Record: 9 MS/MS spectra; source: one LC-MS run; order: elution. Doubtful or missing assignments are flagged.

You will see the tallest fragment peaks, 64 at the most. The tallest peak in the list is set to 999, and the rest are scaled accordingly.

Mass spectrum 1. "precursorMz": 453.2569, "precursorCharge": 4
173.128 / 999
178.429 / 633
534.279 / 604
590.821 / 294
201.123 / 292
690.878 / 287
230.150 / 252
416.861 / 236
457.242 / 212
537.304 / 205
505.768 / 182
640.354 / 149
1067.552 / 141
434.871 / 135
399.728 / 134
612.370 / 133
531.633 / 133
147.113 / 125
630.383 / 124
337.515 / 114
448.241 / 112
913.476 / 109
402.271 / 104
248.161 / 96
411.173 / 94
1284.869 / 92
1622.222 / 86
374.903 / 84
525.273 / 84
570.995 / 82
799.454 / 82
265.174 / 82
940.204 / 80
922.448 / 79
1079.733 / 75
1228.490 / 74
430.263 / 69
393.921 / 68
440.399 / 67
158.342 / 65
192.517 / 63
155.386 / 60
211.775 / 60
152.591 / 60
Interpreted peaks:
y1 +K 147.113
y2 +T 248.161
y7++ 399.728
y8 +D 913.476
y8++ 457.242
y9++ +P 505.768
y9+++ 337.515
y10 +G 1067.552
y10++ 534.279
y11++ +I 590.821
y12++ +V 640.354
y13++ +T 690.878
y15+++ +TK 537.304
b2 +TV 201.123
b4 +TK 430.263
b6 +TV 630.383
y2-H2O 230.150
y8-H2O++ 448.241
y10-H2O++ 525.273
b6-H2O 612.370
a2 173.128
a4 402.271
Sequence: TVTKTVIGPDGHKEVTK, confident, 99%
Modifications: none
From protein: Fibrinogen alpha chain (FGA, P02671)
Order not shown by the fragments: T1-V2, T3-K4, G11-V15

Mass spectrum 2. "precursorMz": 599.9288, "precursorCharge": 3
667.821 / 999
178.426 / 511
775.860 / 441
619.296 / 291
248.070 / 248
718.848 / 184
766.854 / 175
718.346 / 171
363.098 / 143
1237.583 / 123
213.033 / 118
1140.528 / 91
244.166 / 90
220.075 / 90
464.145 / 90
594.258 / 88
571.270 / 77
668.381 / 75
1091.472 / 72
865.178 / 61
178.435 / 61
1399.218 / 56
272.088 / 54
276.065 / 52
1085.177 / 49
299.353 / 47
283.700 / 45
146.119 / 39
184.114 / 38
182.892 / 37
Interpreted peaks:
y2 +PK 244.166
y9 1140.528
y10 +P 1237.583
y10++ 619.296
y11++ +P 667.821
y12++ +T 718.346
y13++ +D 775.860
b2 +SC(cam) 248.070
b3 +D 363.098
b4 +T 464.145
y13-H2O++ 766.854
a2 220.075
p-NH3+++ 594.258
internal-C(cam)D 276.065
y12++ isotope 718.848
Sequence: SC(cam)DTPPPC(cam)PRC(cam)PEPK, probable, 90%
Modifications: carbamidomethylation on C2, carbamidomethylation on C8 and carbamidomethylation on C11
From protein: Immunoglobulin heavy constant gamma 3 (IGHG3, P01860)
Order not shown by the fragments: S1-C2, P7-E13, P14-K15

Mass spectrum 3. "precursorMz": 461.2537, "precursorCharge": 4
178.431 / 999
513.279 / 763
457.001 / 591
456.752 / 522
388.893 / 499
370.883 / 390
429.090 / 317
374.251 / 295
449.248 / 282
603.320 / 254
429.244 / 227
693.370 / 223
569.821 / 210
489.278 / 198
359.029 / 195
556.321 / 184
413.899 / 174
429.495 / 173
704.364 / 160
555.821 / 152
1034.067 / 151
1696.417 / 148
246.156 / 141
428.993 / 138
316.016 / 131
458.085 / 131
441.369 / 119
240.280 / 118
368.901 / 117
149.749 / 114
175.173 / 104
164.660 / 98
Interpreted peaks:
y2 +AR 246.156
y3 +K 374.251
y4 +D 489.278
y5 +N 603.320
y6 +T 704.364
y14++++ 428.993
b7++ 449.248
b8++ +Q 513.279
b9++ +L 569.821
b10+++ +T 413.899
p-H2O++++ 456.752
p-NH3++++ 457.001
y14++++ isotope 429.244
y14++++ 2nd isotope 429.495
Sequence: ELRRQVDQLTNDKAR, confident, 99%
Modifications: none
From protein: Vimentin (VIM, P08670)
Order not shown by the fragments: L2-D7, A14-R15

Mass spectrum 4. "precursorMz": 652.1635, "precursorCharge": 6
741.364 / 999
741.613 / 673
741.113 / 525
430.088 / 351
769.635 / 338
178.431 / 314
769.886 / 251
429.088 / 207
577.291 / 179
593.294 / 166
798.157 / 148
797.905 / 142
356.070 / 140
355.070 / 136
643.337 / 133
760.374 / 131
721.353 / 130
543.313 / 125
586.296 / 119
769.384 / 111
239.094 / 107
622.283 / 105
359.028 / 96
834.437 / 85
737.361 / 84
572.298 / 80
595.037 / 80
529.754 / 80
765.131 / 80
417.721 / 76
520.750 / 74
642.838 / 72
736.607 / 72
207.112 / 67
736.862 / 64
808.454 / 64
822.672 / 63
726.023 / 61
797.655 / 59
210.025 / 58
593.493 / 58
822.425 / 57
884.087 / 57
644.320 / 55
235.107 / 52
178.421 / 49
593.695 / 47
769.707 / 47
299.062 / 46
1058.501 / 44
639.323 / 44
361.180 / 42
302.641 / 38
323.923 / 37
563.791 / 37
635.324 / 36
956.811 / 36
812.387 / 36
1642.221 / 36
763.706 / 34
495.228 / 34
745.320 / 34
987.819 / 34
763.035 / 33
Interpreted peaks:
y19+++ 726.023
y21+++ +MQ 812.387
y26+++ 987.819
b2 +YA 235.107
b6 622.283
b7 +V 721.353
b8 +L 834.437
a2 207.112
Sequence: YAATSQVLLPSKDVMQGTDEHVVC(cam)KVQHPNGNKEK, possible, 60%; something else, possible, 40%

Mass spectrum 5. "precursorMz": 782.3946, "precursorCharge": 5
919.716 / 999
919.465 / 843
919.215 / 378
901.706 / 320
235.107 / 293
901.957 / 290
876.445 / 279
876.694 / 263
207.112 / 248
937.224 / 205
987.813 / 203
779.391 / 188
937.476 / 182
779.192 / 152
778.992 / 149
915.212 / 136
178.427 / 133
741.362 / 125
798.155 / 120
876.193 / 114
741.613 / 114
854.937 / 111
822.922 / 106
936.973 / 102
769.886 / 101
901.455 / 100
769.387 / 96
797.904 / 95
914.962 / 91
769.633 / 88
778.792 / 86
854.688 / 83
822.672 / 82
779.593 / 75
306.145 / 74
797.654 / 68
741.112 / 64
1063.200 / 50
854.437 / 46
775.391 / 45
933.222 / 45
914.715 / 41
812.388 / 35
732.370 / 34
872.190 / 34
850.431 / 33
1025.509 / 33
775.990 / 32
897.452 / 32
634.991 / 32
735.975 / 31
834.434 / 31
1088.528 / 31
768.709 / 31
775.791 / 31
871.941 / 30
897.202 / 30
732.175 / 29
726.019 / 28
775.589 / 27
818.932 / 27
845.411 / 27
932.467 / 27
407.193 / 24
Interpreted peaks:
y14++ 818.932
y16+++ +EH 634.991
y19++ +GTD 1088.528
y19+++ 726.019
y20+++ +Q 768.709
y21+++ +M 812.388
y22+++ +V 845.411
y26+++ 987.813
y27+++ +L 1025.509
y28+++ +L 1063.200
b2 +YA 235.107
b3 +A 306.145
b4 +T 407.193
b8 834.434
b18-H2O++ 936.973
b18-NH3++ 937.476
a2 207.112
p-H2O^5 778.792
p-NH3^5 778.992
p-NH3^5 isotope 779.192
p-NH3^5 2nd isotope 779.391
p-NH3^5 3rd isotope 779.593
Sequence: YAATSQVLLPSKDVMQGTDEHVVC(cam)KVQHPNGNKEK, probable, 90%
Modifications: carbamidomethylation on C24
From protein: Immunoglobulin heavy constant mu (IGHM, P01871)
Order not shown by the fragments: Y1-A2, S5-V7, P10-D13, G17-D19, E20-H21, V22-K35

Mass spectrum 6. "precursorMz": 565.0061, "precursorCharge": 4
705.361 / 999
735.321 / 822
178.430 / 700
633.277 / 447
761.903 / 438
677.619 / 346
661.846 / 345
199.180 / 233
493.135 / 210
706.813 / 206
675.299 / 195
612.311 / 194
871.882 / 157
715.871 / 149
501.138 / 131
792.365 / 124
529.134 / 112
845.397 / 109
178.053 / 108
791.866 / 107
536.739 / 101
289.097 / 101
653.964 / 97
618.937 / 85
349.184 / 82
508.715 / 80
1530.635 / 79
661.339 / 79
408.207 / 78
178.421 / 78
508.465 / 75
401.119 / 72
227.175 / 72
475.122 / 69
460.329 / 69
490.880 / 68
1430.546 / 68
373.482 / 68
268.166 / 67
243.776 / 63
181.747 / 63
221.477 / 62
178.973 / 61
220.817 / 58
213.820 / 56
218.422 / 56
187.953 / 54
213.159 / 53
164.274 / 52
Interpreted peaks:
y3 +SSR 349.184
y11++ 633.277
y12++ +F 706.813
y13++ +G 735.321
y14++ +L 791.866
y15++ +C(cam) 871.882
y17+++ +C(cam)Q 677.619
y17++++ 508.465
y18++++ +L 536.739
b2 +LL 227.175
b5 +C(cam)QC(cam) 675.299
b7 +LG 845.397
a2 199.180
y17++++ isotope 508.715
y14++ isotope 792.365
Sequence: LLC(cam)QC(cam)LGFGSGHFRC(cam)DSSR, probable, 90%
Modifications: carbamidomethylation on C3, carbamidomethylation on C5 and carbamidomethylation on C15
From protein: Fibronectin (FN1, P02751)
Order not shown by the fragments: C3-Q4, G9-D16, S17-R19

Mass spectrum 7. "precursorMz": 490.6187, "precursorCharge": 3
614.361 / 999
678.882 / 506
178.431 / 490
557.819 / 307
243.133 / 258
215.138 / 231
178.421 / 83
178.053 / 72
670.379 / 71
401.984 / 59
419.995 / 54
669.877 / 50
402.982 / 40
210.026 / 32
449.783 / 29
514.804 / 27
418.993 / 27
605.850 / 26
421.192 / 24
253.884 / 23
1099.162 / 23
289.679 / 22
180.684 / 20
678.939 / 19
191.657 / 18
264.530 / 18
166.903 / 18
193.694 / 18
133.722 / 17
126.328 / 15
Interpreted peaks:
y7++ 449.783
y9++ +SE 557.819
y10++ +I 614.361
y11++ +E 678.882
b2 +IE 243.133
y10-NH3++ 605.850
y11-H2O++ 669.877
a2 215.138
y11-H2O++ isotope 670.379
Sequence: IEISELNRVIQR, probable, 90%
Modifications: none
Order not shown by the fragments: S4-E5, L6-R12

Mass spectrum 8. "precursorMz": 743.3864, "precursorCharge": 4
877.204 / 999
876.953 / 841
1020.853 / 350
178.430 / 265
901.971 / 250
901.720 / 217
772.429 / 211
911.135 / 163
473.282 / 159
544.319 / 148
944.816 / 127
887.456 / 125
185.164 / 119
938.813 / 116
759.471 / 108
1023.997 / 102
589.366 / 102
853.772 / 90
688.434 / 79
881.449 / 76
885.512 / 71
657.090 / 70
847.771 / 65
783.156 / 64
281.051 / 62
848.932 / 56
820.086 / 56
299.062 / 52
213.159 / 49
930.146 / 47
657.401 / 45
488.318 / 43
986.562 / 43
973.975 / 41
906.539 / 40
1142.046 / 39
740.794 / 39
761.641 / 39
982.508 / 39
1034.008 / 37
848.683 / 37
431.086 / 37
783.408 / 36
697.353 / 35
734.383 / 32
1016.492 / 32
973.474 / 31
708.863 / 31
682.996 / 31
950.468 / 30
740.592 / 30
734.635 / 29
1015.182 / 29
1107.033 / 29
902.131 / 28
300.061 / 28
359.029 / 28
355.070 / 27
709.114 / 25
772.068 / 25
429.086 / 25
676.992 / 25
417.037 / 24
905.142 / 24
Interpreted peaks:
y4 488.318
y5 +T 589.366
y6 +V 688.434
y7 +A 759.471
y8 +F 906.539
y24+++ 905.142
b20++ 1142.046
b17-H2O++ 973.474
b18-H2O++ 1023.997
b17-H2O++ isotope 973.975
Sequence: EKYLTWASRQEPSQGTTTFAVTSILR, probable, 85%; something else, unlikely, 15%
Modifications: none
From protein: Immunoglobulin heavy constant alpha 1 (IGHA1, P01876)
Order not shown by the fragments: E1-K2, Y3-T18, S23-R26

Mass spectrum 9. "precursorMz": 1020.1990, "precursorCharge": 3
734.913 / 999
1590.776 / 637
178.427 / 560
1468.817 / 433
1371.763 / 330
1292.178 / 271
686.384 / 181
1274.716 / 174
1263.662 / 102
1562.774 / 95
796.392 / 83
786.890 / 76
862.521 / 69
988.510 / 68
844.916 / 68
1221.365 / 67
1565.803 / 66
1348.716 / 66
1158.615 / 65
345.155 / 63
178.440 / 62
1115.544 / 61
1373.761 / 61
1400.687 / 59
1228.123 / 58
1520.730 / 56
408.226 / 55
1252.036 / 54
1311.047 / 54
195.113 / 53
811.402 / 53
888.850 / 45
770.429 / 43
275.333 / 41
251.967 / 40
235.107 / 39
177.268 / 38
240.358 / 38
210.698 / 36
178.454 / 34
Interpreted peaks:
y7 862.521
y11 1274.716
y12 +P 1371.763
y12++ 686.384
y13 +P 1468.817
y13++ 734.913
y14++ +A 770.429
y22++ 1263.662
y23++ +G 1292.178
y24++ +I 1348.716
b14 1590.776
b3-H2O 345.155
b14-H2O++ 786.890
a14 1562.774
internal-PP 195.113
Sequence: FTNIGPDTMRVTWAPPPSIDLTNFLVR, probable, 90%
Modifications: none
From protein: Fibronectin (FN1, P02751)
Order not shown by the fragments: F1-N3, P6-W13, P17-D20, L21-R27

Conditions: Organism(s): Homo sapiens. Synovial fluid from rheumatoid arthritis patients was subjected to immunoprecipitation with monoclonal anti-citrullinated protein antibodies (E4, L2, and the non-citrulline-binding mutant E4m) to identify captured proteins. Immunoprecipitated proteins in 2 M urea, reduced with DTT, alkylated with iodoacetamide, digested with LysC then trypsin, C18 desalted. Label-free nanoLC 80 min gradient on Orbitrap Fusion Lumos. The sample: material: synovial fluid, immunoprecipitated; clinical group: rheumatoid arthritis. The enzyme used for digestion was trypsin. Instrument: Orbitrap Fusion Lumos; fragmentation: HCD.